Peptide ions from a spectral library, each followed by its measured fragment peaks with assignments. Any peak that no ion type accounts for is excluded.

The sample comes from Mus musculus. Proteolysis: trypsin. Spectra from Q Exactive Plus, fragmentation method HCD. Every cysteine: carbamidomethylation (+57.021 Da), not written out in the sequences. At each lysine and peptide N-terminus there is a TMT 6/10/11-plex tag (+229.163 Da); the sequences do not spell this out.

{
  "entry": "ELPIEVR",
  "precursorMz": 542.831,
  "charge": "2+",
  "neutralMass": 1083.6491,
  "peaks": [[102.055, 12, "imm. E"], [112.087, 4, "imm. R-NH3"], [158.092, 16, "y1-NH3"], [175.118, 55, "y1"], [230.170, 100, "intact tag"], [257.159, 8, "y2-NH3"], [274.186, 71, "y2"], [331.217, 13, "a1"], [340.186, 9, "internal PIE"], [359.212, 42, "b1"], [444.301, 8, "a2"], [472.296, 45, "b2"], [569.348, 6, "b3"], [613.370, 11, "y5"], [654.442, 7, "a4"], [682.432, 12, "b4"], [726.449, 10, "y6"], [783.480, 6, "a5"], [811.474, 23, "b5"]]
}
Confidence: fairly confident

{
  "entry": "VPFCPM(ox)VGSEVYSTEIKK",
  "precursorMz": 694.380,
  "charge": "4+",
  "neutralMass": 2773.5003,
  "peaks": [[102.055, 8, "imm. E"], [120.081, 42, "imm. F"], [133.043, 39, "imm. C(cam)"], [136.075, 30, "imm. Y"], [230.169, 100, "intact tag"], [256.092, 12, "internal GSE-H2O"], [274.102, 11, "internal GSE"], [301.243, 25, "a1"], [329.238, 95, "b1"], [344.162, 9, "internal PM(ox)V"], [376.274, 67, "y1"], [405.157, 9, "internal PFC"], [423.811, 13, "y3++"], [538.856, 10, "y5++"], [545.364, 8, "a3"], [573.358, 46, "b3"], [582.372, 25, "y6++"], [663.903, 37, "y7++"], [664.404, 47, "y7++ isotope"], [705.392, 20, "a4"], [713.436, 19, "y8++"], [713.939, 21, "y8++ isotope"], [733.388, 75, "b4"], [733.528, 9, "y2"], [821.473, 12, "y10++"], [849.985, 27, "y11++"], [850.486, 44, "y11++ isotope"], [899.519, 8, "y12++"]]
}
Confidence: confident

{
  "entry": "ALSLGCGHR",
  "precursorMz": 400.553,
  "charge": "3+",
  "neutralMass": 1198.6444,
  "peaks": [[110.071, 28, "imm. H"], [112.087, 9, "imm. R-NH3"], [133.043, 21, "imm. C(cam)"], [156.592, 5, "y2++"], [158.092, 18, "y1-NH3"], [167.092, 5, "internal GH-CO"], [175.118, 95, "y1"], [185.103, 5, "y3++"], [195.087, 16, "internal GH"], [230.169, 70, "intact tag"], [256.604, 8, "y4-NH3++"], [265.117, 10, "y4++"], [273.211, 13, "a1"], [293.628, 6, "y5++"], [301.206, 53, "b1"], [312.177, 9, "y2"], [352.171, 7, "y3-NH3"], [369.198, 39, "y3"], [386.294, 10, "a2"], [412.139, 5, "internal GCGH"], [414.290, 63, "b2"], [473.327, 17, "a3"], [483.311, 41, "b3-H2O"], [501.321, 100, "b3"], [529.228, 18, "y4"], [586.249, 63, "y5"], [614.406, 7, "b4"], [671.426, 9, "b5"], [699.332, 5, "y6"]]
}
Confidence: confident